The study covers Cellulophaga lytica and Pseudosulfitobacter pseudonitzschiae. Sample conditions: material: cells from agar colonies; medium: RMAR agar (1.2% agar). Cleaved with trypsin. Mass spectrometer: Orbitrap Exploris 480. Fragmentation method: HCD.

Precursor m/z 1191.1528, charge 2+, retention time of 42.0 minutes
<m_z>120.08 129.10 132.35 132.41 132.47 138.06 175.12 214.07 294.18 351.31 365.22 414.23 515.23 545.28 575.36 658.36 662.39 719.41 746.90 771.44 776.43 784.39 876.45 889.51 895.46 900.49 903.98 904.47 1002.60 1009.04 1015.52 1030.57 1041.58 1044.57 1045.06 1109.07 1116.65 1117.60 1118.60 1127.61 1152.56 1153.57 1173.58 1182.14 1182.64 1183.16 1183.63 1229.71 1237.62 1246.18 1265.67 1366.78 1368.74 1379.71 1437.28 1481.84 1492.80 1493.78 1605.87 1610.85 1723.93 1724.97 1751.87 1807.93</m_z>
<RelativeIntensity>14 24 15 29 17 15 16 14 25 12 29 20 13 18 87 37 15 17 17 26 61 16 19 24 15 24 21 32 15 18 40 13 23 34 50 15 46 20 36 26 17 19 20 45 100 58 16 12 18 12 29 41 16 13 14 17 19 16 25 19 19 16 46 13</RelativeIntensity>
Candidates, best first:
- KGDIMLLEDHINLLGGSPLAFK - secure
Modified residues: none
Monoisotopic mass: 2380.2825 Da
Intensity explained: 64%
Bond coverage: 16 of 21
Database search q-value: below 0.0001
Protein match: Purine nucleoside phosphorylase (Celly_0806, F0RCG1)
Protein positions: 122-143
Species: Cellulophaga lytica
Stretches of unproven order: K1-I4, P18-L19, F21-K22
Fragment matches: imm(F) 120.08; y1-H2O 129.10; y2 294.18; y3 365.22; b4 414.23; b5 545.28; y5 575.36; b6 658.36; y6 662.39; y7 719.41; b13++ 746.90; b7 771.44; y8 776.43; y9 889.51; b17-NH3++ 895.46; b8 900.49; b17++ 903.98; b17++ isotope 904.47; y10 1002.60; b19++ 1009.04; b9 1015.52; b20++ 1044.57; b21-H2O++ 1109.07; y11 1116.65; y21-NH3++ 1118.60; b10 1152.56; prec-H2O++ 1182.14; prec-NH3++ 1182.64; y12 1229.71; b11 1265.67; y13 1366.78; b12 1379.71; b13 1492.80; b14 1605.87; y15 1610.85; y16 1723.93